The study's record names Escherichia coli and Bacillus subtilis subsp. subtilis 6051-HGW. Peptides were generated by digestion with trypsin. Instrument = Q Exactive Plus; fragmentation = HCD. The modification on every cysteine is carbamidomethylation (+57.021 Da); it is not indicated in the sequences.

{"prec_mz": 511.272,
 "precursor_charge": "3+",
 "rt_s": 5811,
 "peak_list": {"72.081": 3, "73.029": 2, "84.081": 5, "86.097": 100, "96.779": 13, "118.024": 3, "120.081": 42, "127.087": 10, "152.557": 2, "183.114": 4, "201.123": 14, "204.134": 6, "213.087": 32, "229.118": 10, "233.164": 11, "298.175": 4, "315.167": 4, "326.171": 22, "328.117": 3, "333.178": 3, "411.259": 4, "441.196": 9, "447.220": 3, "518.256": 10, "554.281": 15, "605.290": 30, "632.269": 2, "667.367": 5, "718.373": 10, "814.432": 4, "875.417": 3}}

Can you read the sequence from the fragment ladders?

From precursor m/z 511.272 and charge 3+, the neutral mass comes to 1530.794 Da.

The y ions, taken from the C-terminus, build up from water plus a proton (19.018):
y2 204.134: +185.116 = possibly G + K
y3 333.178: +129.044 = E
y4 447.220: +114.042 = N
y5 518.256: +71.036 = A
y6 605.290: +87.034 = S
y7 718.373: +113.083 = L/I
Delta (MH+ - last y): 813.43 = a gap of unknown composition

In the b series, reading runs from the N-terminus and begins at a proton (1.007):
b2 229.118: +228.111 = possibly D + L/I, or E + V, or M + P
b3 326.171: +97.053 = P
b4 441.196: +115.025 = D
b5 554.281: +113.085 = L/I
b6 667.367: +113.086 = L/I
b7 814.432: +147.065 = F

The steps fix [228.111 Da]PDLLFLSANE[185.116 Da], where a mass stands for residues that they leave open. L stands for leucine or isoleucine, which have the same mass.

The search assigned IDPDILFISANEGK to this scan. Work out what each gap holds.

- ID: calculated 228.111, observed 228.111
- GK: calculated 185.116, observed 185.116
Whole peptide: calculated 1530.793 Da, measured 1530.794.

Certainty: 0.99
Assignments: 204.13 (y2); 333.18 (y3); 447.22 (y4); 518.26 (y5); 605.29 (y6); 718.37 (y7); 229.12 (b2); 326.17 (b3); 441.20 (b4); 554.28 (b5); 667.37 (b6); 814.43 (b7); 315.17 (y3-H2O); 201.12 (a2); 298.18 (a3); 213.09 (internal DP); 84.08 (imm(K-NH3)); 86.10 (imm(L/I)); 120.08 (imm(F))